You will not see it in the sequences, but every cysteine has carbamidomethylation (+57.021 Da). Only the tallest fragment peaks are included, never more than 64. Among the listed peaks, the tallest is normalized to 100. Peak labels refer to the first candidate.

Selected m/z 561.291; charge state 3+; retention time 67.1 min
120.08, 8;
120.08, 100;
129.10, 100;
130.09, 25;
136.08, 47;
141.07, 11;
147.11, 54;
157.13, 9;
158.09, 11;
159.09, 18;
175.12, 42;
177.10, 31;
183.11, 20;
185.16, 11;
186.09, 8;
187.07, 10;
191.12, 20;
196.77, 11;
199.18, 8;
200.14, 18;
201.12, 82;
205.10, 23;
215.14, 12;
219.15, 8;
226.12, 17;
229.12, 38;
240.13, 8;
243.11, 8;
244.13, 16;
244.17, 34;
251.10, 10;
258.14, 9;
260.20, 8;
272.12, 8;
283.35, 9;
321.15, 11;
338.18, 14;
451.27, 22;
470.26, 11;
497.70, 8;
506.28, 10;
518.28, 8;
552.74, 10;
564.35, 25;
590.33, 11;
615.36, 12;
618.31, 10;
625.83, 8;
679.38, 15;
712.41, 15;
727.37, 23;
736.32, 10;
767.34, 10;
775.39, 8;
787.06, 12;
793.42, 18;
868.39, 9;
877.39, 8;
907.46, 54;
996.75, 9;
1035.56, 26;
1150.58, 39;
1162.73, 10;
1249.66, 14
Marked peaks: y1 175.12, y2 338.18, y3 451.27, y4 564.35, y5 679.38, y6 793.42, y7 907.46, y8 1035.56, y8(2+) 518.28, y9 1150.58, y10 1249.66, y12(2+) 727.37, b2 229.12, b7 775.39, y1-NH3 158.09, y2-NH3 321.15, a2 201.12, a3 258.14, int GF-CO 177.10, int EG 187.07, int GF 205.10, int DK 244.13, imm(F) 120.08, imm(Y) 136.08
Plausible peptides:
1) VEGFVDKNNDLLYR [firm, 99%]
Modifications: none; Elemental formula: C75H116N20O24; Bonds covered: 11 of 13; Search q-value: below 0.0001; Protein: Unconventional myosin-Ib (myo1b, A0A8C4HEV1); Stretches of unproven order: V1-E2, G3-F4

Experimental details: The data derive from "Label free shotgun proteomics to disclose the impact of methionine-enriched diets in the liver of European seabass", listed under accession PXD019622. This sample is of Dicentrarchus labrax origin. Proteins were digested with trypsin. The experiment used Q Exactive as its mass spectrometer.